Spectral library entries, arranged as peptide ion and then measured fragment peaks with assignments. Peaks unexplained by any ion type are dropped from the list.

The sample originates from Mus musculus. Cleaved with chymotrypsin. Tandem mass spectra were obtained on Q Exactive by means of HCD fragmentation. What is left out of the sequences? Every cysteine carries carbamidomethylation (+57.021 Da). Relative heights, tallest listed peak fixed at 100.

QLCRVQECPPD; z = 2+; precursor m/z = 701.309
BEGIN PEAKS
133.042  2.3 Imm-C(cam)
195.111  1.2 internal PP
214.153  2.9 a2
231.096  30.3 y2
310.136  1.3 y3-H2O
328.147  100.0 y3
329.183  1.1 b5^2+
449.218  2.0 b7-NH3^2+
488.179  5.4 y4
528.736  5.7 b8-H2O^2+
537.744  2.8 b8^2+
558.280  1.7 b4
640.318  2.1 b5-NH3
657.352  1.4 b5
692.306  6.9 precursor-H2O^2+
768.378  2.4 b6-NH3
785.407  5.7 b6
886.449  4.5 a7
896.438  1.6 b7-H2O
897.422  8.5 b7-NH3
914.444  22.1 b7
1057.454  12.1 b8-NH3
1074.472  40.7 b8
1160.473  5.0 y9
END PEAKS
Confidence in the match: 0.99

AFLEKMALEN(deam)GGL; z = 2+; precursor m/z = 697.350
BEGIN PEAKS
132.100  45.9 y1
145.059  7.6 internal N(deam)G-CO
173.054  8.8 internal N(deam)G
189.122  58.3 y2
191.116  100.0 a2
215.137  9.9 internal LE-CO
219.112  68.5 b2
230.075  33.0 internal N(deam)GG
243.131  11.1 internal LE
332.194  14.5 b3
361.169  65.4 y4
472.201  11.4 y5-H2O
490.213  47.4 y5
702.353  19.1 b6-H2O
720.366  18.6 b6
791.406  34.1 b7
904.487  30.9 b8
933.466  11.6 y9
1033.527  8.9 b9
1062.513  19.0 y10
1175.587  9.0 y11
END PEAKS
Confidence in the match: 0.95